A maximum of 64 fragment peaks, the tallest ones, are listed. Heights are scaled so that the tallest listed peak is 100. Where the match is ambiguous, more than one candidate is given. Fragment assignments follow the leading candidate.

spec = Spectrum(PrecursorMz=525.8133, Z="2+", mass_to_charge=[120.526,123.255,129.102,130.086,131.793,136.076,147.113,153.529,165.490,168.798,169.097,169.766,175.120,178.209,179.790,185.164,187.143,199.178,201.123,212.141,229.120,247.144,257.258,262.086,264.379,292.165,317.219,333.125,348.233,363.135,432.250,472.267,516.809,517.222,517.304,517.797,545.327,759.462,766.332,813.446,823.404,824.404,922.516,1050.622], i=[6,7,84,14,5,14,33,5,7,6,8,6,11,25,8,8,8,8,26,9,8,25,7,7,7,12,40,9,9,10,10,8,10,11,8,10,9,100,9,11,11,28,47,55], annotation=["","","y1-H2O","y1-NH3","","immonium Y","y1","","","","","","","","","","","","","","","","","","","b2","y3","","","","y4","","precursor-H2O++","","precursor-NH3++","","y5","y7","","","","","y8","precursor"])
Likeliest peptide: KYTIIDAVK (confidence 0.99)
Precursor mass error: -0.0 ppm | Neutral mass: 1049.612 Da

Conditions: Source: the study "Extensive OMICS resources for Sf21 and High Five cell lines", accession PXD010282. Species in the dataset: Spodoptera frugiperda and Trichoplusia ni. The sample: strain: High Five; material: cells; extract: tryptic peptides, high pH reversed-phase prefractionated; method: MaxQuant Andromeda peak list, HCD FTMS. Protein cleavage by trypsin. The software merged each recognised isotope cluster into one peak at charge 1.